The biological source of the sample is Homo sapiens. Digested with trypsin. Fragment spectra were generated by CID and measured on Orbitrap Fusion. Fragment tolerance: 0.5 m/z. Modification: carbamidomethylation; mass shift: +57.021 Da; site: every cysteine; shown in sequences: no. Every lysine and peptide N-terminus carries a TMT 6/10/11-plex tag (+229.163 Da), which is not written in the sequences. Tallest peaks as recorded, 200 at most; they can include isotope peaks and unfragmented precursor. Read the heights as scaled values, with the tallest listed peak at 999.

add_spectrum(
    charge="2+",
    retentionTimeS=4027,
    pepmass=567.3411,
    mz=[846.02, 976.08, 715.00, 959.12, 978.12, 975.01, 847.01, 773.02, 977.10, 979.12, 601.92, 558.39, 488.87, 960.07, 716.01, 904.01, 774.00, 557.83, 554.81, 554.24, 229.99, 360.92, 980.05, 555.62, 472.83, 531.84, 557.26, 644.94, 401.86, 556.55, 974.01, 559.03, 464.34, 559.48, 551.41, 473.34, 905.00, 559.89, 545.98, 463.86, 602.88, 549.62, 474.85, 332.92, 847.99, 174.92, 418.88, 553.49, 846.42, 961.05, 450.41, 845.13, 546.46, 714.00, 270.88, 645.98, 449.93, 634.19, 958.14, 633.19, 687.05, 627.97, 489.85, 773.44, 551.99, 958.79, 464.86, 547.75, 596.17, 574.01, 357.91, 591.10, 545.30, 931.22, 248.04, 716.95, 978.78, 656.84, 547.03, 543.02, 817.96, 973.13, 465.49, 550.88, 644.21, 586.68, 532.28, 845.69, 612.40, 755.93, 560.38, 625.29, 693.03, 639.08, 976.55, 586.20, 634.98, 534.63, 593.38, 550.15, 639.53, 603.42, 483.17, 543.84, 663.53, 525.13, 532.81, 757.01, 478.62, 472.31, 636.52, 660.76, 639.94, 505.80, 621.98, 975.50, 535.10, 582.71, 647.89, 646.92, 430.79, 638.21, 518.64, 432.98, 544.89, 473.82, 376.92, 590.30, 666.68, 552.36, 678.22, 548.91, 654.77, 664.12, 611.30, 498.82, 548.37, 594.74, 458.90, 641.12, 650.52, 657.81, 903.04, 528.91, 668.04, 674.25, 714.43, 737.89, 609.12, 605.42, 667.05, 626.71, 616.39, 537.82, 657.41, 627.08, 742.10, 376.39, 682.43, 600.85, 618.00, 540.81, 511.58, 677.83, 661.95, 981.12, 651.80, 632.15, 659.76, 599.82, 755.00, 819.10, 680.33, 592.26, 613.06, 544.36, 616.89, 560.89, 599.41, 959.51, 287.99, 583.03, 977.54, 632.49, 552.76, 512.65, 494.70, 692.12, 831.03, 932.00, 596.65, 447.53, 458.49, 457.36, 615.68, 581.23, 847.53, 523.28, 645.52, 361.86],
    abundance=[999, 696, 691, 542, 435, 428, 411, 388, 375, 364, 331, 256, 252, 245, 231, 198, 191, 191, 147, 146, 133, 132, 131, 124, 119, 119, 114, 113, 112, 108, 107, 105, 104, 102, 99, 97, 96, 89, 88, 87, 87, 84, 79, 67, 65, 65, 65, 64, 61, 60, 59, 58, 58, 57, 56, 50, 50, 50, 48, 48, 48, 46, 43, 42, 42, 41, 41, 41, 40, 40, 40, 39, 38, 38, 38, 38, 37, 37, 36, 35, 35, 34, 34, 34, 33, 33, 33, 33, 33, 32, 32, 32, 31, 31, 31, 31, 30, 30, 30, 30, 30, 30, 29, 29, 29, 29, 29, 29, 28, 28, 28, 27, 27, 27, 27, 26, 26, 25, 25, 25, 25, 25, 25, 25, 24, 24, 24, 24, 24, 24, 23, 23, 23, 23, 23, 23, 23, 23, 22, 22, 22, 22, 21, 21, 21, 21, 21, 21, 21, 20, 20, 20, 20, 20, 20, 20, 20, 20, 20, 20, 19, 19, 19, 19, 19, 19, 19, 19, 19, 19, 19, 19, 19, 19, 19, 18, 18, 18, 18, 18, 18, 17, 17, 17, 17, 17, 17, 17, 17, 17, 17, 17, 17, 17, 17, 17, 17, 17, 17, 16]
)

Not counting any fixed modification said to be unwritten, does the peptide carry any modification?
No, nothing to report.

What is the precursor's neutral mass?
Using (m/z − 1.00728) × 2, the mass is 1132.668 Da.

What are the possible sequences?
MQILMIR, probability 90%

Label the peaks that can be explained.
b1: 360.92
b1 isotope: 361.86
y3-NH3: 401.86
y3: 418.88
b2: 488.87
b2 isotope: 489.85
y4: 531.84
a3: 574.01
b3: 601.92
b3 isotope: 602.88
y5: 644.94
b4: 715.00
b4 isotope: 716.01
y6: 773.02
b5: 846.02
b6: 959.12

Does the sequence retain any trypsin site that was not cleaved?
No site was missed.

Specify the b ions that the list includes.
b1, b2, b3, b4, b5 and b6.

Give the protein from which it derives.
Vascular endothelial growth factor B (VEGFB, P49765), residues 99 to 105.

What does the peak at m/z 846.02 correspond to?
The peak at m/z 846.02 is assigned to b5, which represents the first 5 residues (MQILM), charge 1+.